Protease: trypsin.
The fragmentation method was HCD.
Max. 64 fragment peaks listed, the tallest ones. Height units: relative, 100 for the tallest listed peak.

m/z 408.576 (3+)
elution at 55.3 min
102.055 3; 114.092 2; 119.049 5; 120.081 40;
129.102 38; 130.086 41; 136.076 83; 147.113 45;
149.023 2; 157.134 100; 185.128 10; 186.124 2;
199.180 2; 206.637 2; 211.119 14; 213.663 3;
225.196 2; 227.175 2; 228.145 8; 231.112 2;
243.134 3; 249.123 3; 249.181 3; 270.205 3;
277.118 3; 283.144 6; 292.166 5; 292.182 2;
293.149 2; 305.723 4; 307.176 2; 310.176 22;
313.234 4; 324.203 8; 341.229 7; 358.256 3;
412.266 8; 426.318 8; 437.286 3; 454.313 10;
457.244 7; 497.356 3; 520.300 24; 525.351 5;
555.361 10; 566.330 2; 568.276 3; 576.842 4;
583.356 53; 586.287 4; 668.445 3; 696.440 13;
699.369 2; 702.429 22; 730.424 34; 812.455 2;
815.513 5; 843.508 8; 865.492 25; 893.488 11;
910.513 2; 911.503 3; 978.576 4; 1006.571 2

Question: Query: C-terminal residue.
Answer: The residue is lysine (K).

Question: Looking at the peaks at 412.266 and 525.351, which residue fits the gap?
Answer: That is a gap of 113.085, so it matches leucine or isoleucine (L/I) (residue mass 113.084).

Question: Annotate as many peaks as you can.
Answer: 102.055 [Imm-E]; 120.081 [Imm-F]; 129.102 [y1-H2O]; 130.086 [y1-NH3]; 136.076 [Imm-Y]; 147.113 [y1]; 157.134 [a2]; 185.128 [b2]; 199.180 [LI-CO internal]; 206.637 [b4++]; 227.175 [LI internal]; 228.145 [AR internal]; 243.134 [IE internal]; 249.123 [EF-CO internal]; 277.118 [EF internal]; 292.166 [y2-H2O]; 293.149 [y2-NH3]; 310.176 [y2]; 341.229 [IAR internal]; 412.266 [b4]; 454.313 [IARL internal]; 457.244 [y3]; 497.356 [a5]; 520.300 [y8++]; 525.351 [b5]; 568.276 [y4-H2O]; 576.842 [y9++]; 586.287 [y4]; 699.369 [y5]; 812.455 [y6]

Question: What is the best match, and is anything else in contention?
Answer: AIARLIEFYK (0.99)